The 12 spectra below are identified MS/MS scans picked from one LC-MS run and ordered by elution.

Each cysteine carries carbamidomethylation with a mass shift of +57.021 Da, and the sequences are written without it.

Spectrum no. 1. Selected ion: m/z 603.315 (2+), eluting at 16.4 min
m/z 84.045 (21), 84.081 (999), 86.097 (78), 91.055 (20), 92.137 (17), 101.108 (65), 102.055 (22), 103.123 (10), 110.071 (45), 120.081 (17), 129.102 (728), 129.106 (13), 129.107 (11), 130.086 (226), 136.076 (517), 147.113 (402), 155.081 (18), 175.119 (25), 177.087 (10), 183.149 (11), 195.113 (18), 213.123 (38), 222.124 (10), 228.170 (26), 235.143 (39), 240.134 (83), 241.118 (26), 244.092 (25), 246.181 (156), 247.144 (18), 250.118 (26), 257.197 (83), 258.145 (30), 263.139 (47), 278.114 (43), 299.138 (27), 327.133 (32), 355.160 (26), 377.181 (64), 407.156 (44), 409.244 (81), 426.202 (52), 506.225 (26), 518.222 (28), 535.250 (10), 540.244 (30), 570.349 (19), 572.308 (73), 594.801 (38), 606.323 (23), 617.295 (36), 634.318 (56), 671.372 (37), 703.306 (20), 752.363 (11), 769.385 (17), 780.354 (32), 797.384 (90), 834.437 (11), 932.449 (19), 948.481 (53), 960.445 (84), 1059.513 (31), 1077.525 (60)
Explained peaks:
- imm(E-H2O), 84.045
- imm(K-NH3), 84.081
- a1, 101.108
- imm(E), 102.055
- y1-H2O, 129.102
- y1-NH3, 130.086
- imm(Y), 136.076
- y1, 147.113
- y2-H2O, 228.170
- int(YV-CO), 235.143
- b2-H2O, 240.134
- b2-NH3, 241.118
- int(EN), 244.092
- y2, 246.181
- int(NY-CO), 250.118
- b2, 258.145
- int(YV), 263.139
- int(NY), 278.114
- int(YY-CO), 299.138
- int(YY), 327.133
- b3-NH3, 355.160
- int(NYV), 377.181
- int(ENY), 407.156
- y3, 409.244
- int(YVY), 426.202
- int(ENYV), 506.225
- b4-NH3, 518.222
- b4, 535.250
- int(NYVY), 540.244
- y4, 572.308
- precursor-NH3^2, 594.801
- a5, 606.323
- b5-NH3, 617.295
- b5, 634.318
- y5, 671.372
- a6, 769.385
- b6-NH3, 780.354
- b6, 797.384
- y6, 834.437
- a7, 932.449
- y7, 948.481
- b7, 960.445
- b8, 1059.513
- y8, 1077.525
Top hit: KENYVYYVK
Conf.: high
Calculated mass: 1204.6128 Da
Explained intensity: 90%
Neutral mass: 1204.615 Da

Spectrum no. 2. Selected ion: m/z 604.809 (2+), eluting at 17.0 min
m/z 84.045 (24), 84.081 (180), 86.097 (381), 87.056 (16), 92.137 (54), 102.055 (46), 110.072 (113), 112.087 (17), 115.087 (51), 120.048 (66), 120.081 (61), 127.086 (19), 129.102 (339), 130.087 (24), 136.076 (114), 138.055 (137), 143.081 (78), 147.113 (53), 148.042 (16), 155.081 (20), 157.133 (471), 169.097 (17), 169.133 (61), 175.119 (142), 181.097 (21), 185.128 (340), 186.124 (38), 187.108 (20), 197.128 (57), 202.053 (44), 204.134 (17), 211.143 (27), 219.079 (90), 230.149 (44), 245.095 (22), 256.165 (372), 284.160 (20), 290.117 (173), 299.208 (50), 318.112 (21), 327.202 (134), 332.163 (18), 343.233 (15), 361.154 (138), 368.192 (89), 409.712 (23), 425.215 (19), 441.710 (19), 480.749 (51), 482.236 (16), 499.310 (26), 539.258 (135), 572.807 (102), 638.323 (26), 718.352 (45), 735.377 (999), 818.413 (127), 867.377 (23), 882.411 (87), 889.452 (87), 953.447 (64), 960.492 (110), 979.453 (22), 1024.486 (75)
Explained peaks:
- imm(L/I), 86.097
- imm(R-NH3), 112.087
- int(AA-CO), 115.087
- imm(Y), 136.076
- int(AA), 143.081
- a2, 157.133
- int(PV-CO), 169.133
- y1, 175.119
- b2, 185.128
- int(PV), 197.128
- int(AM(ox)), 219.079
- int(M(ox)P), 245.095
- b3, 256.165
- int(AAM(ox)), 290.117
- a4, 299.208
- b4, 327.202
- y7^2, 368.192
- y8-CH4SO^2, 409.712
- y3, 425.215
- y8^2, 441.710
- y4, 482.236
- y5, 539.258
- precursor-CH4SO^2, 572.807
- y6, 638.323
- y7-NH3, 718.352
- y7, 735.377
- y8-CH4SO, 818.413
- y8, 882.411
- y9-CH4SO, 889.452
- y9, 953.447
- y10-CH4SO, 960.492
- y10, 1024.486
Top hit: AIAAM(ox)PVGGSYR
Conf.: high
Calculated mass: 1207.6019 Da
Explained intensity: 73%
Neutral mass: 1207.603 Da

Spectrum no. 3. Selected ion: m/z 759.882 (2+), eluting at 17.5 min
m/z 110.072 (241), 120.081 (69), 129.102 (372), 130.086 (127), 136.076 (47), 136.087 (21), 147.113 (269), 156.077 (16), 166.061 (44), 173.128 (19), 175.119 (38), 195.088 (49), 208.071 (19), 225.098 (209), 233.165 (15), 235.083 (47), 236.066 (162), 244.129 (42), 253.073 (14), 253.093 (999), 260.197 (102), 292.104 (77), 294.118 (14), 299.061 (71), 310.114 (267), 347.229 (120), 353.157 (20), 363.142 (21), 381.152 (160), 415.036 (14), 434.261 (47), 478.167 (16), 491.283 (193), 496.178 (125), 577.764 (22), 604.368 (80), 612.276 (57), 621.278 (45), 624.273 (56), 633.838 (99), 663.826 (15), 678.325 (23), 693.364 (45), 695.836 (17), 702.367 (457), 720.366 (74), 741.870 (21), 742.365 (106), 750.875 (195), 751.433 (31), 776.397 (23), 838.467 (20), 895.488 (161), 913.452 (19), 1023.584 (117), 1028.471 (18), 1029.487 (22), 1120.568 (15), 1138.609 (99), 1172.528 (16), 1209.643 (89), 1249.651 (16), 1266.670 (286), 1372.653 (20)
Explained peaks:
- imm(H), 110.072
- imm(F), 120.081
- y1-H2O, 129.102
- y1-NH3, 130.086
- y1, 147.113
- int(HG), 195.088
- a2, 225.098
- b2-H2O, 235.083
- int(DK), 244.129
- b2, 253.093
- y2, 260.197
- b3-H2O, 292.104
- b3, 310.114
- y3, 347.229
- a4, 353.157
- b4-H2O, 363.142
- b4, 381.152
- y4, 434.261
- b5-H2O, 478.167
- y5, 491.283
- b5, 496.178
- b12-H2O^2, 577.764
- y6, 604.368
- b13-H2O^2, 621.278
- b6, 624.273
- y13^2, 633.838
- y14-H2O^2, 693.364
- y14^2, 702.367
- precursor-H2O^2, 750.875
- y7, 751.433
- y8, 838.467
- y9, 895.488
- y10, 1023.584
- b10, 1028.471
- y11, 1138.609
- b12, 1172.528
- y12, 1209.643
- y13-NH3, 1249.651
- y13, 1266.670
- b14, 1372.653
Top hit: DHGADKGSFLGSSLK
Conf.: high
Calculated mass: 1517.7474 Da
Explained intensity: 86%
Neutral mass: 1517.749 Da

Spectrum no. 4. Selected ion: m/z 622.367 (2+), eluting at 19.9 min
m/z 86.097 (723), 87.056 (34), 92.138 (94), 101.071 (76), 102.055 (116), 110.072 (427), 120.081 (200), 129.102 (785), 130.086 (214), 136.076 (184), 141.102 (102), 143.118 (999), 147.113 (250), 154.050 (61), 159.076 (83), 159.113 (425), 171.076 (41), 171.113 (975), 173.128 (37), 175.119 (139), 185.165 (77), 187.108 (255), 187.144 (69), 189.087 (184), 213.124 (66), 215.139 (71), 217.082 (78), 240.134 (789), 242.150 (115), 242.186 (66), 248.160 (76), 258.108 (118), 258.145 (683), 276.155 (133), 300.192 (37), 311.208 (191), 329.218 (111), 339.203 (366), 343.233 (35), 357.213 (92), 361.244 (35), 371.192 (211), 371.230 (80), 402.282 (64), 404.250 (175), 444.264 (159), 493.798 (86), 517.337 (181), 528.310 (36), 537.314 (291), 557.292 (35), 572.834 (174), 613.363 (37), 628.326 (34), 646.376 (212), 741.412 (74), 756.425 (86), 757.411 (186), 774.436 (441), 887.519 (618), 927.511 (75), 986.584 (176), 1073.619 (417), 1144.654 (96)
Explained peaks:
- imm(L/I), 86.097
- imm(Q), 101.071
- imm(E), 102.055
- y1-H2O, 129.102
- y1-NH3, 130.086
- a2, 143.118
- y1, 147.113
- int(AS), 159.076
- int(SV-CO), 159.113
- b2, 171.113
- int(SV), 187.108
- b3-H2O, 240.134
- int(IQ), 242.150
- int(LK), 242.186
- int(QE), 258.108
- b3, 258.145
- y2, 276.155
- int(SVI), 300.192
- a4, 329.218
- b4-H2O, 339.203
- b4, 357.213
- int(IQE), 371.192
- int(ELK), 371.230
- y3, 404.250
- y7^2, 444.264
- y8^2, 493.798
- y4, 517.337
- y9-H2O^2, 528.310
- y9^2, 537.314
- y10^2, 572.834
- precursor-H2O^2, 613.363
- y5, 646.376
- y6-H2O, 756.425
- y6-NH3, 757.411
- y6, 774.436
- y7, 887.519
- y8, 986.584
- y9, 1073.619
- y10, 1144.654
Top hit: VASVIQELKEK
Conf.: high
Calculated mass: 1242.7184 Da
Explained intensity: 82%
Neutral mass: 1242.719 Da

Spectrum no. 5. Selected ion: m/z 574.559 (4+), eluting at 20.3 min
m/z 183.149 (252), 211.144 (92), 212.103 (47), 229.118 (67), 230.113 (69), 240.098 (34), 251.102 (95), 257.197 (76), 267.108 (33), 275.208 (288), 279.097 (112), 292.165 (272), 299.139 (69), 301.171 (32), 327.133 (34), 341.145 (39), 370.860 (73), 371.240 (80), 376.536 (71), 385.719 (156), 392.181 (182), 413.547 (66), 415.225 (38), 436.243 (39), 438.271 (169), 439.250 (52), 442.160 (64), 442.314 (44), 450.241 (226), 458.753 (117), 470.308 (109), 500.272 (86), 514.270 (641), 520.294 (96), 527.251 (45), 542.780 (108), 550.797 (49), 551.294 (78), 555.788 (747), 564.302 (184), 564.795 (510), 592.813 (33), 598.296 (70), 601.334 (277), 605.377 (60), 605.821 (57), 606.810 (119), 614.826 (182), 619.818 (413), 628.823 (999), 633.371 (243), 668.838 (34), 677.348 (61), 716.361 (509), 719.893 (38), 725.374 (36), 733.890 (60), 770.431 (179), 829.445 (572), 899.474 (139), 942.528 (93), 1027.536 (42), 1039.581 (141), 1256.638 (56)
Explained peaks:
- int(PL-CO), 183.149
- int(PL), 211.144
- int(QT-H2O), 212.103
- int(ID), 229.118
- int(QT), 230.113
- int(DY-CO), 251.102
- y2-H2O, 257.197
- int(HE), 267.108
- y2, 275.208
- int(DY), 279.097
- int(YK), 292.165
- int(YY-CO), 299.139
- y4^2, 301.171
- int(YY), 327.133
- b3, 371.240
- b6^2, 385.719
- int(IDY), 392.181
- y6^2, 415.225
- y3, 438.271
- int(DYY), 442.160
- a4, 442.314
- b7^2, 450.241
- b4, 470.308
- b8^2, 514.270
- y8^2, 520.294
- b9-H2O^2, 555.788
- b9^2, 564.795
- y4, 601.334
- a5, 605.377
- b10-H2O^2, 619.818
- b10^2, 628.823
- b5, 633.371
- b11-NH3^2, 668.838
- b11^2, 677.348
- y5, 716.361
- b12-NH3^2, 725.374
- b12^2, 733.890
- b6, 770.431
- y6, 829.445
- b7, 899.474
- y7, 942.528
- b8, 1027.536
- y8, 1039.581
- b10, 1256.638
Top hit: RLTVYHEQTQPLIDYYKK
Conf.: high
Calculated mass: 2294.2059 Da
Explained intensity: 85%
Neutral mass: 2294.207 Da

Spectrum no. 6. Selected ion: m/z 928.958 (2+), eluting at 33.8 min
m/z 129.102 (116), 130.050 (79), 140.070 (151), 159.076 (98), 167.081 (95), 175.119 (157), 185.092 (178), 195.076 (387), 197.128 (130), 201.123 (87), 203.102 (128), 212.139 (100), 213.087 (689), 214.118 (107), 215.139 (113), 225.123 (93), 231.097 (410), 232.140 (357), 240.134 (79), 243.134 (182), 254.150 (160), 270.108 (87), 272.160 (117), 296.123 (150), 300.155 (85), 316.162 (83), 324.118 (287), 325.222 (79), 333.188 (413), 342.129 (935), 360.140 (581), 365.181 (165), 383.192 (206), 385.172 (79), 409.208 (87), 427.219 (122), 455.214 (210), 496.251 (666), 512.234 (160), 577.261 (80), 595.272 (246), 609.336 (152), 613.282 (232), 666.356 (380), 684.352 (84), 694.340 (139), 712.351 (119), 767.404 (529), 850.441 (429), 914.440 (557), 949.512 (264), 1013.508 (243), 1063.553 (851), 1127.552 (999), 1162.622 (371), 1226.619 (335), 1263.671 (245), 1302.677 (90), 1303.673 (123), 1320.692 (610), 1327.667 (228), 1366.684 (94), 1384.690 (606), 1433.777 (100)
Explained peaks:
- int(GT), 159.076
- y1, 175.119
- int(TV), 201.123
- a2, 203.102
- b2-H2O, 213.087
- int(VN), 214.118
- int(EL-CO), 215.139
- int(EL-H2O), 225.123
- b2, 231.097
- y2, 232.140
- int(EL), 243.134
- int(LGT-H2O), 254.150
- int(LGT), 272.160
- int(ELG), 300.155
- y3-NH3, 316.162
- y3, 333.188
- b3-H2O, 342.129
- b3, 360.140
- b4-H2O, 455.214
- y4, 496.251
- b5-H2O, 512.234
- y5, 609.336
- b6-H2O, 613.282
- y6, 666.356
- b7-H2O, 712.351
- y7, 767.404
- y8-CH4SO, 850.441
- y8, 914.440
- y9-CH4SO, 949.512
- y9, 1013.508
- y10-CH4SO, 1063.553
- y10, 1127.552
- y11-CH4SO, 1162.622
- y11, 1226.619
- y12-CH4SO, 1263.671
- y13-CH4SO, 1320.692
- y12, 1327.667
- y13-H2O, 1366.684
- y13, 1384.690
- y14-CH4SO, 1433.777
Top hit: ETELGTVNVM(ox)TGIYTGR
Conf.: high
Calculated mass: 1855.8986 Da
Explained intensity: 80%
Neutral mass: 1855.901 Da

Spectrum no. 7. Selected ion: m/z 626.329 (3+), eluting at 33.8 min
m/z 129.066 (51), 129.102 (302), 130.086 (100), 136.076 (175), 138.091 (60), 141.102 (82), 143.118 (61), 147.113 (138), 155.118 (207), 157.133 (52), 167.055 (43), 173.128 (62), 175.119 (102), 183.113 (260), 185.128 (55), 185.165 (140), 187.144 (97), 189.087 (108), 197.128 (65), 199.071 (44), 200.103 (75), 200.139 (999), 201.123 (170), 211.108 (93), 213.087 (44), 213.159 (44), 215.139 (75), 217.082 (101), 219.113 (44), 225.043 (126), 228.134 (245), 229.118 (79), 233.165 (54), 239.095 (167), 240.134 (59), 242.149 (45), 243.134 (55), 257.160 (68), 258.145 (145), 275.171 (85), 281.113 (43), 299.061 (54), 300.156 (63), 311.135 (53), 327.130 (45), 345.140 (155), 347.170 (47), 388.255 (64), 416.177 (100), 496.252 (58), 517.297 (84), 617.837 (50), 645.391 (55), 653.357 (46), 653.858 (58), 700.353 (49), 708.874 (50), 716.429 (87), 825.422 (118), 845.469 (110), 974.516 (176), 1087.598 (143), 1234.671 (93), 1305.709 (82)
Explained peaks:
- y1-H2O, 129.102
- y1-NH3, 130.086
- y2^2, 138.091
- y1, 147.113
- int(LS-CO), 173.128
- int(LS-H2O), 183.113
- int(SE-CO), 189.087
- int(SE-H2O), 199.071
- int(QA), 200.103
- a2, 200.139
- int(LS), 201.123
- b2-NH3, 211.108
- int(LE-CO), 215.139
- int(SE), 217.082
- int(AF), 219.113
- b2, 228.134
- int(IQ), 242.149
- int(LE), 243.134
- y2-H2O, 257.160
- y2-NH3, 258.145
- y2, 275.171
- int(SEQ-H2O), 327.130
- int(SEQ), 345.140
- int(QAF), 347.170
- y3, 388.255
- int(SEQA), 416.177
- y4, 517.297
- y10^2, 617.837
- y5, 645.391
- y11^2, 653.357
- y11^2+i, 653.858
- y12-NH3^2, 708.874
- y6, 716.429
- y14^2, 825.422
- y7, 845.469
- y8, 974.516
- y9, 1087.598
- y10, 1234.671
- y11, 1305.709
Top hit: NLSEQAFLEEAKEIQK
Conf.: high
Calculated mass: 1875.9578 Da
Explained intensity: 70%
Neutral mass: 1875.965 Da

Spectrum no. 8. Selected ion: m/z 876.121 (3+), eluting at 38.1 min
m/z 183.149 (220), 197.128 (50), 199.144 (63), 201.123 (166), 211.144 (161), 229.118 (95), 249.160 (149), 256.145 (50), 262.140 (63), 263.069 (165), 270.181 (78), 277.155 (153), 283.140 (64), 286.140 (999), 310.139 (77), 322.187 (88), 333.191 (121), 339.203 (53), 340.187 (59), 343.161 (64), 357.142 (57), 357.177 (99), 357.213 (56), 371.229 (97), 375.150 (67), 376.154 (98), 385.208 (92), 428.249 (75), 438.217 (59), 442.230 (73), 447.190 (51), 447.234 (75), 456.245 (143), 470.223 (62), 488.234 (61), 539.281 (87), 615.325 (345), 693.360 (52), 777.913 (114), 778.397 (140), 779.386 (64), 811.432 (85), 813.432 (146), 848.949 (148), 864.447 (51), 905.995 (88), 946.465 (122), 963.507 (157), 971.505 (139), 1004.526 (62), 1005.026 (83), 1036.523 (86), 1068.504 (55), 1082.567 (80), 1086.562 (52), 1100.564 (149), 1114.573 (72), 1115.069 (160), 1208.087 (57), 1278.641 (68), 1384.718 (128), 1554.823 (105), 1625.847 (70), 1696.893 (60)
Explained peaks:
- int(DL-CO), 201.123
- int(DL), 229.118
- int(DM(ox)), 263.069
- int(LGV), 270.181
- int(PAN), 283.140
- b3, 286.140
- y2, 333.191
- int(ADLG), 357.177
- int(DM(ox)L), 376.154
- int(DLGV), 385.208
- a5, 428.249
- int(DM(ox)LA), 447.190
- y3, 447.234
- b5, 456.245
- y5, 615.325
- y14^2, 777.913
- y15^2, 813.432
- y16^2, 848.949
- y8, 963.507
- y19-CH4SO^2, 1004.526
- y19-CH4SO^2+i, 1005.026
- y19^2, 1036.523
- y21-CH4SO^2, 1082.567
- y9, 1100.564
- y21^2, 1114.573
- y21^2+i, 1115.069
- y12, 1384.718
- y14, 1554.823
- y15, 1625.847
- y16, 1696.893
Top hit: VADLGVDM(ox)LAAGIGNIHGKYPANWK
Conf.: high
Calculated mass: 2625.3373 Da
Explained intensity: 60%
Neutral mass: 2625.341 Da

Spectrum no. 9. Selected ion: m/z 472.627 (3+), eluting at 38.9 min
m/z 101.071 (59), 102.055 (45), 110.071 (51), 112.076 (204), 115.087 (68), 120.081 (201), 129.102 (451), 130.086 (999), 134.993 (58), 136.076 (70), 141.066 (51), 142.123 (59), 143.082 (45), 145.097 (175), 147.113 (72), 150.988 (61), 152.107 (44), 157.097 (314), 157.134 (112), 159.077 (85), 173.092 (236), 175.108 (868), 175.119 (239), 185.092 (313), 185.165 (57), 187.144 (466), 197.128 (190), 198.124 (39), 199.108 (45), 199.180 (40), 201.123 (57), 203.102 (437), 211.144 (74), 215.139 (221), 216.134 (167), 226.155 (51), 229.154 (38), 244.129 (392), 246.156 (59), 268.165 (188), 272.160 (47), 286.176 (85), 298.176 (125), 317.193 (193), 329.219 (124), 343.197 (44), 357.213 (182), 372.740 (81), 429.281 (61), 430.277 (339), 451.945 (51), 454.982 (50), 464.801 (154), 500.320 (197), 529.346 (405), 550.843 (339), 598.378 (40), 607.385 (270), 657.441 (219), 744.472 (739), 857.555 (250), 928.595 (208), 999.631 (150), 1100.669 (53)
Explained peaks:
- int(AA-CO), 115.087
- int(AA), 143.082
- int(TA-CO), 145.097
- int(TA), 173.092
- a2, 175.108
- y1, 175.119
- b2-H2O, 185.092
- int(TL-CO), 187.144
- int(TL-H2O), 197.128
- int(SK-H2O), 198.124
- int(IS), 201.123
- b2, 203.102
- int(TL), 215.139
- int(SK), 216.134
- int(TAA), 244.129
- y2, 246.156
- int(LTA-H2O), 268.165
- int(AIS), 272.160
- int(LTA), 286.176
- b3-H2O, 298.176
- y3, 317.193
- int(ISK), 329.219
- int(AAIS), 343.197
- int(LTAA), 357.213
- y7^2, 372.740
- y8^2, 429.281
- y4, 430.277
- y9^2, 464.801
- y10^2, 500.320
- y5, 529.346
- y11^2, 550.843
- y12-H2O^2, 598.378
- y12^2, 607.385
- y6, 657.441
- y7, 744.472
- y8, 857.555
- y9, 928.595
- y10, 999.631
- y11, 1100.669
Top hit: TTLTAAISKVLAAR
Conf.: high
Calculated mass: 1414.8508 Da
Explained intensity: 72%
Neutral mass: 1414.859 Da

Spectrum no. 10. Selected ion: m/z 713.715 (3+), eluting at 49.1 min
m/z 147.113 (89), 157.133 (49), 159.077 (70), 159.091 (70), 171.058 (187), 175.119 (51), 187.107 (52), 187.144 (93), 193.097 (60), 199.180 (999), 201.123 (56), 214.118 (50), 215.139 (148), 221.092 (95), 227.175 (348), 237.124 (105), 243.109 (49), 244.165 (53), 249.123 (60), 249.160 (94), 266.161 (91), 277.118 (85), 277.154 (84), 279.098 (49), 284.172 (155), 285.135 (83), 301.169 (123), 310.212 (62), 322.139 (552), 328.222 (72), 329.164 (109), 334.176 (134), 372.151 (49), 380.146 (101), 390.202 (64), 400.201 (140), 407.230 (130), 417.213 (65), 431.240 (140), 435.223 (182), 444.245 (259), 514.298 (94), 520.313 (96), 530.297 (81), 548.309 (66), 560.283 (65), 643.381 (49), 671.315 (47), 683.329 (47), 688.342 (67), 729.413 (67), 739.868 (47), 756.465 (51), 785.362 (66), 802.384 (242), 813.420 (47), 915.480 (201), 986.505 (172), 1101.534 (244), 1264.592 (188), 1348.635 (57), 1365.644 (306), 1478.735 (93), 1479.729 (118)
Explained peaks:
- y1, 147.113
- int(TG), 159.077
- int(LT-CO), 187.144
- int(GY-CO), 193.097
- a2, 199.180
- int(LT), 215.139
- int(GY), 221.092
- b2, 227.175
- int(NQ), 243.109
- int(EF-CO), 249.123
- int(YL-CO), 249.160
- y2-H2O, 266.161
- int(EF), 277.118
- int(YL), 277.154
- int(YD), 279.098
- y2, 284.172
- int(FH), 285.135
- b3-H2O, 310.212
- int(TGY), 322.139
- b3, 328.222
- int(GYL), 334.176
- int(NQE), 372.151
- int(TYD), 380.146
- y3, 431.240
- int(LTGY), 435.223
- a5, 520.313
- b5-H2O, 530.297
- b5, 548.309
- y4, 560.283
- b6-H2O, 643.381
- y5-NH3, 671.315
- y11^2, 683.329
- y5, 688.342
- y12^2, 739.868
- b7-H2O, 756.465
- y6-NH3, 785.362
- y6, 802.384
- y8, 986.505
- y9, 1101.534
- y10, 1264.592
- y11, 1365.644
- y12, 1478.735
- y12+i, 1479.729
Top hit: LLTGYLLTYDAINQEFHK
Conf.: high
Calculated mass: 2138.1048 Da
Explained intensity: 75%
Neutral mass: 2138.123 Da

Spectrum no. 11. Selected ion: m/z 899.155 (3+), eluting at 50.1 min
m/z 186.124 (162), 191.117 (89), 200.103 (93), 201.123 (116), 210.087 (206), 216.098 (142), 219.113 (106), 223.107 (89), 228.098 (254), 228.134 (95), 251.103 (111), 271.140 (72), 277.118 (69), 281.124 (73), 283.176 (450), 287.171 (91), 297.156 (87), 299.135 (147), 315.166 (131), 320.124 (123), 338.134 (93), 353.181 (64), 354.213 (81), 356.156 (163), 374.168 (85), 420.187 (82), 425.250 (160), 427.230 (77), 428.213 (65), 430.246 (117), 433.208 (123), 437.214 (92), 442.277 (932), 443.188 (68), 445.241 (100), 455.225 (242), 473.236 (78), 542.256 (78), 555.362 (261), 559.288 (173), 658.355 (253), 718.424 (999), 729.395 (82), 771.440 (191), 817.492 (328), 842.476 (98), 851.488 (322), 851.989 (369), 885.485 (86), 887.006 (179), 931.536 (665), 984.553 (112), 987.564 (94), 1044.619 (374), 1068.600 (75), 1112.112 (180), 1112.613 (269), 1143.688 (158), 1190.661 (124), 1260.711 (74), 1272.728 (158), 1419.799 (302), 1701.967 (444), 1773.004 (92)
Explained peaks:
- int(GK), 186.124
- int(SI), 201.123
- int(SAG), 216.098
- int(SY-CO), 223.107
- b3-H2O, 228.098
- int(LN), 228.134
- int(SY), 251.103
- int(FE), 277.118
- int(PGK), 283.176
- b4-H2O, 299.135
- int(SAGV), 315.166
- int(SYS-H2O), 320.124
- int(SYS), 338.134
- int(APGK), 354.213
- b5-H2O, 356.156
- b5, 374.168
- y4-NH3, 425.250
- int(PGKF), 430.246
- y4, 442.277
- a6, 445.241
- b6-H2O, 455.225
- b6, 473.236
- b7-H2O, 542.256
- y5, 555.362
- int(PGKFE), 559.288
- int(PGKFEV), 658.355
- y6, 718.424
- y7, 817.492
- y15-H2O^2, 842.476
- y15^2, 851.488
- y15^2+i, 851.989
- y16^2, 887.006
- y8, 931.536
- y9, 1044.619
- y19^2, 1068.600
- y20^2, 1112.112
- y20^2+i, 1112.613
- y10, 1143.688
- y11, 1272.728
- y12, 1419.799
- y15, 1701.967
- y16, 1773.004
Top hit: GTSAGVSYSIAPGKFEVLNVYIPAVR
Conf.: high
Calculated mass: 2694.4381 Da
Explained intensity: 82%
Neutral mass: 2694.443 Da

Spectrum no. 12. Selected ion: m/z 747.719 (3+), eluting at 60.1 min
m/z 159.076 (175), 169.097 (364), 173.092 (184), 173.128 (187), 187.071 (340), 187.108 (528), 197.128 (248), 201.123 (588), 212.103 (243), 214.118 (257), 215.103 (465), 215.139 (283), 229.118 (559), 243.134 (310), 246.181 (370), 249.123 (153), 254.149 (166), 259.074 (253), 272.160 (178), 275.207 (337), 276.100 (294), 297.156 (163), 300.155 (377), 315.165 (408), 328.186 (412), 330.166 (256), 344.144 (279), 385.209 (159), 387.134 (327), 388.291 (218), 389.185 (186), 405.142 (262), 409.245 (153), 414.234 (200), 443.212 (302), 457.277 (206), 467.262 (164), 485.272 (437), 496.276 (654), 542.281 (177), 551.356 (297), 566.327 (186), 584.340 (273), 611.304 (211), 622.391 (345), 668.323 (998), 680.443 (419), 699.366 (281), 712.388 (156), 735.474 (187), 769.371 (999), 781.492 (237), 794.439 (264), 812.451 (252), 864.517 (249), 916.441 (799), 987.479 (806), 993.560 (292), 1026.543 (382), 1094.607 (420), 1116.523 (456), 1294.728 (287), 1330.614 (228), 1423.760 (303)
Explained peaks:
- int(TG), 159.076
- int(AT), 173.092
- int(VD-CO), 187.108
- int(DL-CO), 201.123
- b3, 214.118
- int(VD), 215.103
- int(DL), 229.118
- y2, 246.181
- int(FT), 249.123
- int(TGL-H2O), 254.149
- int(TGL), 272.160
- b4-H2O, 297.156
- b4, 315.165
- int(LVD), 328.186
- int(DVE), 344.144
- int(GLVD), 385.209
- y3, 409.245
- int(DLVD), 443.212
- a6, 457.277
- b6-H2O, 467.262
- b6, 485.272
- y4, 496.276
- b7-H2O, 566.327
- b7, 584.340
- y5, 611.304
- y6, 668.323
- b8, 699.366
- y7, 769.371
- b9-H2O, 794.439
- b9, 812.451
- y8, 916.441
- y9, 987.479
- b11, 1026.543
- y10, 1116.523
- y12, 1330.614
Top hit: AAATGLVDLVDVEAFTGDSYVK
Conf.: high
Calculated mass: 2240.1212 Da
Explained intensity: 62%
Neutral mass: 2240.135 Da
Likely also present: ADLEM(ox)QIESLTEELAYLKK/3 at m/z 747.39, with b2 187.071, y2 275.207, b3 300.155, y3 388.291, y4 551.356, y5 622.391, y6 735.474, y7 864.517, y8 993.560, y9 1094.607, y11 1294.728, y12 1423.760

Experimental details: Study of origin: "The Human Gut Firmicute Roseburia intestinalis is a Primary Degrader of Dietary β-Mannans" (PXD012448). Material from Roseburia intestinalis L1-82 was analysed. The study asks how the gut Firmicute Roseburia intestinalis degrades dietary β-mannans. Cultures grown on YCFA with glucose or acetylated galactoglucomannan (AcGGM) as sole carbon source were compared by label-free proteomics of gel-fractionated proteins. Mid-exponential cultures; bead-beating lysis, TCA precipitation, SDS-PAGE cut into five slices, in-gel tryptic digestion, C18 ZipTip desalting; nanoLC-MS/MS on Q Exactive; MaxQuant label-free quantification. The digest was prepared with trypsin. Instrument and fragmentation method: Q Exactive, HCD.